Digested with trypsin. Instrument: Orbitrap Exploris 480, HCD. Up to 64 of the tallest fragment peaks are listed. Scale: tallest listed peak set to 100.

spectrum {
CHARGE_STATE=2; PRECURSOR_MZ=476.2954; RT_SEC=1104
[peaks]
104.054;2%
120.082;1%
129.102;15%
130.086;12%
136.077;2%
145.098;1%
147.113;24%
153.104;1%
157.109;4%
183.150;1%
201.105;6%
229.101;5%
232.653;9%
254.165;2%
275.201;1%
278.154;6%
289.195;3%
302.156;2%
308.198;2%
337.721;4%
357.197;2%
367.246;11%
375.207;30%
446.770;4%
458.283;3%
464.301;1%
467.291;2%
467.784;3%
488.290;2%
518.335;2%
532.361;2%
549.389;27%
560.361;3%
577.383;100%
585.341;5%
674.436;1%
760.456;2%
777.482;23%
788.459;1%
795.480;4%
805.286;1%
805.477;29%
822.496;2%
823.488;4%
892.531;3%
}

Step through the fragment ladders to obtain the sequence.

The precursor at m/z 476.2954, charge 2+, has a neutral mass of 950.576 Da.

y series, reading in from the C-terminus, initial value water plus a proton (19.018):
y1 147.113: +128.095 = K
y2 278.154: +131.041 = M
y3 375.207: +97.053 = P
y4 488.290: +113.083 = L/I
y5 585.341: +97.051 = P
y7 795.480: +210.139 = a gap (could be L/I + P, in either order)
Difference between MH+ and the last y ion: 156.10 = R

We read the b series from the N-terminus, starting from a proton (1.007):
b2 254.165: +253.158 = a gap (could be P + R, in either order)
b3 367.246: +113.081 = L/I
b4 464.301: +97.055 = P
b5 577.383: +113.082 = L/I
b6 674.436: +97.053 = P
b7 805.477: +131.041 = M
Subtract the last b ion from the whole peptide (MH+, less water): 128.10 = K

Across the two ladders, b 254.165 to the complement of y 795.480: 97.05 = P

The sequence assigned to this spectrum is RPLPLPMK, and its computed mass is 950.574 Da. The ladders do not distinguish L from I.

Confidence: 99%
Explained peaks: 147.113 -> y1 +K | 278.154 -> y2 +M | 375.207 -> y3 +P | 488.290 -> y4 +L | 585.341 -> y5 +P | 795.480 -> y7 +PL | 254.165 -> b2 +RP | 367.246 -> b3 +L | 464.301 -> b4 +P | 232.653 -> b4^2 | 577.383 -> b5 +L | 289.195 -> b5^2 | 674.436 -> b6 +P | 337.721 -> b6^2 | 805.477 -> b7 +M | 129.102 -> y1-H2O | 130.086 -> y1-NH3 | 357.197 -> y3-H2O | 560.361 -> b5-NH3 | 549.389 -> a5 | 777.482 -> a7 | 467.291 -> precursor-H2O^2 | 467.784 -> precursor-NH3^2 | 201.105 -> int(PM-CO) | 229.101 -> int(PM) | 308.198 -> int(PLP) | 518.335 -> int(PLPLP) | 104.054 -> imm(M)